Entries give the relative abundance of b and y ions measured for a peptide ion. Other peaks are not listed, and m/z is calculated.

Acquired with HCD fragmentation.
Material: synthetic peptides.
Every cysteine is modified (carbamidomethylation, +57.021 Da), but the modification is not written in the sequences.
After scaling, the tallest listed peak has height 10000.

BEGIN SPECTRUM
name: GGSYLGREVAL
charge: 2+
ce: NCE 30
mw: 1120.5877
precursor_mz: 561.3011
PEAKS
Ion at 115.050, int. 200 = b2
Ion at 132.102, int. 4199 = y1
Ion at 202.082, int. 1400 = b3
Ion at 203.139, int. 5400 = y2
Ion at 346.180, int. 300 = b7(2+)
Ion at 365.146, int. 900 = b4
Ion at 379.232, int. 200 = y7(2+)
Ion at 410.701, int. 300 = b8(2+)
Ion at 460.764, int. 200 = y8(2+)
Ion at 478.230, int. 700 = b5
Ion at 495.754, int. 300 = b10(2+)
Ion at 587.351, int. 500 = y5
Ion at 644.373, int. 10000 = y6
Ion at 691.352, int. 400 = b7
Ion at 757.457, int. 6802 = y7
Ion at 820.395, int. 2100 = b8
Ion at 919.463, int. 3999 = b9
Ion at 990.500, int. 2700 = b10
Ion at 1007.552, int. 100 = y9
END SPECTRUM

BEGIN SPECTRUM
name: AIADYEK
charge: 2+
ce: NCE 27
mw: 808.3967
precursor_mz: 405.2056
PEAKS
Ion at 147.113, int. 700 = y1
Ion at 185.128, int. 2400 = b2
Ion at 256.166, int. 100 = b3
Ion at 276.155, int. 1000 = y2
Ion at 369.687, int. 300 = y6(2+)
Ion at 439.219, int. 2100 = y3
Ion at 554.246, int. 1200 = y4
Ion at 625.283, int. 10000 = y5
Ion at 738.367, int. 400 = y6
END SPECTRUM

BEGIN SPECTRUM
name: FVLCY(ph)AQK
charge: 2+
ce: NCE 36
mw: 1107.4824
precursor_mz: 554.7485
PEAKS
Ion at 147.113, int. 1300 = y1
Ion at 247.144, int. 5298 = b2
Ion at 275.171, int. 1100 = y2
Ion at 346.208, int. 2600 = y3
Ion at 360.228, int. 200 = b3
Ion at 375.138, int. 400 = y5(2+)
Ion at 431.680, int. 900 = y6(2+)
Ion at 589.238, int. 4199 = y4
Ion at 749.269, int. 7598 = y5
Ion at 862.353, int. 10000 = y6
Ion at 961.421, int. 1000 = y7
END SPECTRUM